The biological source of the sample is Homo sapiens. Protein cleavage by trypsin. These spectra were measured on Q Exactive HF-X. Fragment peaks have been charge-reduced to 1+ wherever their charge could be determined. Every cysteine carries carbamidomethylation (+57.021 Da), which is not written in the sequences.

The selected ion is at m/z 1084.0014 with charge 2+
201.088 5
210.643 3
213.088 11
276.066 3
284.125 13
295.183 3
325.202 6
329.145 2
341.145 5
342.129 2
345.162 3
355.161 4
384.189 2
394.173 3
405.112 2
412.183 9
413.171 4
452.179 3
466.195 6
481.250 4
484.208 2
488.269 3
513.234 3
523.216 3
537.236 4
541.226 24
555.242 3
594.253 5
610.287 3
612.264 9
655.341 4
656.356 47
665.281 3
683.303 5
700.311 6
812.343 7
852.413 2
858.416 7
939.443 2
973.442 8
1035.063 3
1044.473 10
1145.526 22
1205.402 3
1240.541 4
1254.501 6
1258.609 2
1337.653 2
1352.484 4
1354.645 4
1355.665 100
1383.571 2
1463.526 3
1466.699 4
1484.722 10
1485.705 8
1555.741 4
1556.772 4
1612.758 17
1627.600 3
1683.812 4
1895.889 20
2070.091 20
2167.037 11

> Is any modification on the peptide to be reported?
Yes. Mods: a SILAC label on K22.

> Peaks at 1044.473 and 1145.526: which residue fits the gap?
gap=101.053; residue=threonine (T); residue mass=101.048

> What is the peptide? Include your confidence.
EAAPDAGAEPITADSDPAYSSK(+4)
Assignment confidence: high, 99%

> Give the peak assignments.
1355.665 = y13+, 656.356 = y6+, 541.226 = int PDAGAE, 1145.526 = y11+, 1895.889 = y19+, 1612.758 = y16+, 284.125 = int APD, 213.088 = int PD, 1484.722 = y14+, 1044.473 = y10+, 612.264 = b7+, 412.183 = int PDAGA, 973.442 = y9+, 858.416 = y8+, 812.343 = b9+, 466.195 = b5-H2O+, 325.202 = y3+, 594.253 = b7-H2O+, 683.303 = b8+, 341.145 = int PDAG, 201.088 = b2+, 1466.699 = y14-H2O+, 1555.741 = y15+, 355.161 = int AAPD, 537.236 = b6-H2O+, 1683.812 = y17+, 488.269 = y4+, 555.242 = b6+, 665.281 = b8-H2O+, 1258.609 = y12+, 329.145 = int AGAE, 1337.653 = y13-H2O+, 939.443 = y19-H2O++, 484.208 = b5+

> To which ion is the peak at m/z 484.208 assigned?
What appears at m/z 484.208 is b5+, namely the first 5 residues (EAAPD), charge 1+.

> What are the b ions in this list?
b2, b5, b6, b7, b8 and b9.